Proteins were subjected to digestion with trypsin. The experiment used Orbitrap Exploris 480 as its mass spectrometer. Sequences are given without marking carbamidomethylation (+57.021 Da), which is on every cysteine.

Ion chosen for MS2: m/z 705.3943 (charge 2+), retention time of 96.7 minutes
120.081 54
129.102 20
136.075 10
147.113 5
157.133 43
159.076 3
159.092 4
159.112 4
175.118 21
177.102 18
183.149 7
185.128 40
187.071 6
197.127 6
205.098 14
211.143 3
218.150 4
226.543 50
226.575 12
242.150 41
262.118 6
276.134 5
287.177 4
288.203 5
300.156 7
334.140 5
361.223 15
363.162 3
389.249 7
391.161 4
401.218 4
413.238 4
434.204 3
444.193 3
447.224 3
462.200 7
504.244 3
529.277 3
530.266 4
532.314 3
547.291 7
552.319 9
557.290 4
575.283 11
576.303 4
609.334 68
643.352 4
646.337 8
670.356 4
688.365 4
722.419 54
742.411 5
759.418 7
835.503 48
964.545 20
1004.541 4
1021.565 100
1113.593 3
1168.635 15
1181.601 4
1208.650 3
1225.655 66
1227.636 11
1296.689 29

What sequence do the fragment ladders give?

The precursor at m/z 705.3943, charge 2+, has a neutral mass of 1408.774 Da.

y series (read from the C-terminus; start 19.018, water plus a proton):
y1 175.118: +156.100 = R
y2 288.203: +113.085 = L/I
y3 389.249: +101.046 = T
y4 552.319: +163.070 = Y
y5 609.334: +57.015 = G
y6 722.419: +113.085 = L/I
y7 835.503: +113.084 = L/I
y8 964.545: +129.042 = E
y9 1021.565: +57.020 = G
y10 1168.635: +147.070 = F
y11 1225.655: +57.020 = G
y12 1296.689: +71.034 = A
End of the y ladder to MH+: 113.09 = L/I

With a proton (1.007) as the starting point, the b ladder from the N-terminus reads:
b2 185.128: +184.121 = a gap, perhaps A + L/I
b3 242.150: +57.022 = G
b? 575.283: +333.133 = a gap, perhaps F + W, or M(+15.99) + W
b? 688.365: +113.082 = L/I

Peptide match IAGFGELLGYTLR; calc. mass 1408.771 Da. The steps do not tell L from I, so the letters chosen there are not shown by the ladders.

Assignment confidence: 0.99
Assigned peaks: immonium F = 120.081, immonium Y = 136.075, a2 = 157.133, internal GE-CO = 159.076, y1 = 175.118, internal GF-CO = 177.102, b2 = 185.128, internal GE = 187.071, internal GF = 205.098, b3 = 242.150, internal GFG = 262.118, internal AGF = 276.134, y2 = 288.203, internal GEL = 300.156, internal FGE = 334.140, y3 = 389.249, internal GFGE = 391.161, internal GELL = 413.238, internal FGEL = 447.224, a6 = 547.291, y4 = 552.319, b6 = 575.283, y10-NH3++ = 576.303, y5 = 609.334, b7-H2O = 670.356, b7 = 688.365, y6 = 722.419, y7 = 835.503, y8 = 964.545, y9-NH3 = 1004.541, y9 = 1021.565, y10 = 1168.635, y11 = 1225.655, y12 = 1296.689